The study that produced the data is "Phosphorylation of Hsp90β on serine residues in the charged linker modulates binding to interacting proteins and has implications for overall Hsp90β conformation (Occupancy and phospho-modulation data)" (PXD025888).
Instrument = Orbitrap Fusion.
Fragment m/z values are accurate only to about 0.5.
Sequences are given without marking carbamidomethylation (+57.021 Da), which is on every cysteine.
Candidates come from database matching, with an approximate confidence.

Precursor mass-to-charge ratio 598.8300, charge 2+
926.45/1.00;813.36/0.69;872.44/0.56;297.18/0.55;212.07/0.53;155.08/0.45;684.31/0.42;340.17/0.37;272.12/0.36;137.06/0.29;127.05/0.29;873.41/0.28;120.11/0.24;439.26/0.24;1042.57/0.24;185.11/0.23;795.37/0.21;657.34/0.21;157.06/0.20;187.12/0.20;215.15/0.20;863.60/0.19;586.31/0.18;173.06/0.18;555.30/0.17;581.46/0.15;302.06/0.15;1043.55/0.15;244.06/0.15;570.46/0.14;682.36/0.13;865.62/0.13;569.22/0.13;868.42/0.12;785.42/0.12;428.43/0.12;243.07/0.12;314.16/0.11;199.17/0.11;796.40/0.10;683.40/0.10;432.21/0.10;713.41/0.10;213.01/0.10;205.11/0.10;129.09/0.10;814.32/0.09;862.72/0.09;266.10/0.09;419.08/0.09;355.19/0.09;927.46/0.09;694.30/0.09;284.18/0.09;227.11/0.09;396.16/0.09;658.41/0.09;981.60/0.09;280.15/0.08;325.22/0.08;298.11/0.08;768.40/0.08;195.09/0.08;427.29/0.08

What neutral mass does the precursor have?
The expression (m/z − 1.00728) × 2 evaluates to 1195.645 Da.

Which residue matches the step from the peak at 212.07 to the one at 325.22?
Delta = 113.15; match: leucine or isoleucine (L/I) (residue mass 113.08).

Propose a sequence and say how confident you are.
1) GPGLSQAFVGQK[+8.0142] (99%)

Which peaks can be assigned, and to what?
120.11  Imm-F
127.05  a2
137.06  b2-H2O or y1-H2O
155.08  y1 or b2
195.09  b3-NH3
212.07  b3
266.10  y2-NH3
297.18  a4
325.22  b4
340.17  y3
439.26  y4
570.46  y11^2
586.31  y5
657.34  y6
658.41  y6 M+1
768.40  y7-NH3
785.42  y7
872.44  y8
873.41  y8 M+1
1042.57  y10
1043.55  y10 M+1

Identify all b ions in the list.
b3 and b4.